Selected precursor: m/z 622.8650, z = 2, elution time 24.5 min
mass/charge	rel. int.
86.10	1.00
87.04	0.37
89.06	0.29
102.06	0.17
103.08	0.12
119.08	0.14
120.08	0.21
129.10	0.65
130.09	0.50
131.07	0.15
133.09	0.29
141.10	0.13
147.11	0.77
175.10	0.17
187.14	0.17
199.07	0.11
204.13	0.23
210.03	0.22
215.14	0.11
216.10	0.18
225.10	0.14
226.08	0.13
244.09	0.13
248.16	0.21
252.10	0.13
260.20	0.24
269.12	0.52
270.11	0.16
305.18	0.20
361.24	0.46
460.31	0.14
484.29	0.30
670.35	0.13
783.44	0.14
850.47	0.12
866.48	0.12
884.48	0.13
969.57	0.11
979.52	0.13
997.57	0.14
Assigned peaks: 147.11 = y1, 248.16 = y2, 361.24 = y3, 484.29 = b4, 670.35 = b5, 783.44 = b6, 884.48 = b7, 997.57 = b8, 129.10 = y1-H2O, 130.09 = y1-NH3, 866.48 = b7-H2O, 969.57 = a8, 86.10 = imm L/I
What it could be:
- RVLDE(cam)LTLTK (85%)
PTMs: carbamidomethylation on E5
Molecular formula: C54H97N15O18
Monoisotopic mass: 1243.7136 Da
Mass error: +1.5 ppm
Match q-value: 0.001
Taxon: Homo sapiens

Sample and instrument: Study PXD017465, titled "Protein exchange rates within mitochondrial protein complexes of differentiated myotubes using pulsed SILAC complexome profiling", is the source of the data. The sample derives from Mus musculus. Conditions of this sample: strain: C2C12; material: differentiated myotubes, mitochondrial fraction; treatment: pulsed SILAC heavy arginine and lysine; time: 6 hours labelling. Proteins were proteolysed with trypsin. These are HCD spectra acquired on Q Exactive.